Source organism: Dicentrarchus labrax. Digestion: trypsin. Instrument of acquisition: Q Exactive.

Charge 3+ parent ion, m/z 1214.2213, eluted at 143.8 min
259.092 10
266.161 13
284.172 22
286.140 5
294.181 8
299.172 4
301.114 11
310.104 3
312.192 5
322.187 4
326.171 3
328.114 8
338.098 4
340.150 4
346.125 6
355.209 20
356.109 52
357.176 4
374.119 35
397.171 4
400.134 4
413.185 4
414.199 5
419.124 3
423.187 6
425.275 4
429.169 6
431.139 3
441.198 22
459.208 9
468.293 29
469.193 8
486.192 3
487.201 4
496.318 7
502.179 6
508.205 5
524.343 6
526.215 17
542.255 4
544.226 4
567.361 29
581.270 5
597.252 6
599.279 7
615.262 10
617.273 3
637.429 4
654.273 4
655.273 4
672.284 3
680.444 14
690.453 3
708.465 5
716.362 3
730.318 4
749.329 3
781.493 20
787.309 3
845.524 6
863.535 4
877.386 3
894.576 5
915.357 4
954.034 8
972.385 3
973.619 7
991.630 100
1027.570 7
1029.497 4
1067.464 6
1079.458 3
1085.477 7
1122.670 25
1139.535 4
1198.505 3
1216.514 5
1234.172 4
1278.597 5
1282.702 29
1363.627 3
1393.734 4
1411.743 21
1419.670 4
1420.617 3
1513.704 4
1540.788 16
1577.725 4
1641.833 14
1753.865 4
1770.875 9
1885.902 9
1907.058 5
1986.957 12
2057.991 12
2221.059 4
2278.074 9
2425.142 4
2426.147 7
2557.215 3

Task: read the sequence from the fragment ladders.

For the precursor at m/z 1214.2213 in charge state 3+, the neutral mass is 3639.642 Da.

Reading the y ions from the C-terminus, with water plus a proton (19.018) as the start:
y2 284.172: +265.154 = tentatively H + K, order unknown
y3 355.209: +71.037 = A
y4 468.293: +113.084 = L/I
y5 567.361: +99.068 = V
y6 680.444: +113.083 = L/I
y7 781.493: +101.049 = T
y8 894.576: +113.083 = L/I
y9 991.630: +97.054 = P
y10 1122.670: +131.040 = M
y11 1282.702: +160.032 = C(+57.02)
y12 1411.743: +129.041 = E
y13 1540.788: +129.045 = E
y14 1641.833: +101.045 = T
y15 1770.875: +129.042 = E
y16 1885.902: +115.027 = D
y17 1986.957: +101.055 = T
y18 2057.991: +71.034 = A
y19 2221.059: +163.068 = Y
y20 2278.074: +57.015 = G
y21 2425.142: +147.068 = F
MH+ minus the last y ion: 1215.51 = unidentified residues

b series from the N-terminal end, starting value H+ (1.007):
b2 259.092: +258.085 = perhaps E + E
b3 374.119: +115.027 = D
b4 487.201: +113.082 = L/I
b5 544.226: +57.025 = G
b6 615.262: +71.036 = A
b7 672.284: +57.022 = G
b8 787.309: +115.025 = D
b10 972.385: +185.076 = tentatively A + N, or G + Q, order unknown
b11 1085.477: +113.092 = L/I
b12 1216.514: +131.037 = M
b14 1420.617: +204.103 = tentatively F + G, order unknown

Combined: [258.085 Da]DLGAGD[185.076 Da]LMFGYATDETEEC[Carbamidomethyl]MPLTLVLA[265.154 Da]. These steps give only the mass of each gap. L = Leu or Ile.

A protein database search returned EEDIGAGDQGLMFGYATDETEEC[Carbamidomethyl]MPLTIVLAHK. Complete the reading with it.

258.085 = EE (calculated 258.085)
185.076 = QG (calculated 185.080)
265.154 = HK (calculated 265.154)
Whole peptide: calculated 3639.642 Da, measured 3639.642.

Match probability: 0.99
Fragment assignments: 259.092 (b2); 266.161 (y2-H2O); 284.172 (y2); 286.140 (DIG internal); 294.181 (PLT-H2O internal); 299.172 (QGL internal); 301.114 (GDQ internal); 312.192 (PLT internal); 322.187 (LAH internal); 346.125 (a3); 355.209 (y3); 356.109 (b3-H2O); 357.176 (DIGA internal); 374.119 (b3); 414.199 (DQGL internal); 419.124 (EEC[Carbamidomethyl] internal); 425.275 (PLTI internal); 459.208 (a4); 468.293 (y4); 469.193 (b4-H2O); 487.201 (b4); 496.318 (y9^2); 524.343 (PLTIV internal); 526.215 (b5-H2O); 544.226 (b5); 567.361 (y5); 597.252 (b6-H2O); 615.262 (b6); 637.429 (PLTIVL internal); 654.273 (b7-H2O); 672.284 (b7); 680.444 (y6); 781.493 (y7); 787.309 (b8); 894.576 (y8); 972.385 (b10); 973.619 (y9-H2O); 991.630 (y9); 1029.497 (y18^2); 1067.464 (b11-H2O); 1085.477 (b11); 1122.670 (y10); 1139.535 (y20^2); 1198.505 (b12-H2O); 1216.514 (b12); 1278.597 (y22^2); 1282.702 (y11); 1393.734 (y12-H2O); 1411.743 (y12); 1420.617 (b14); 1513.704 (y27^2); 1540.788 (y13); 1577.725 (y29^2); 1641.833 (y14); 1753.865 (y15-NH3); 1770.875 (y15); 1885.902 (y16); 1986.957 (y17); 2057.991 (y18); 2221.059 (y19); 2278.074 (y20); 2425.142 (y21); 2426.147 (y21 13C)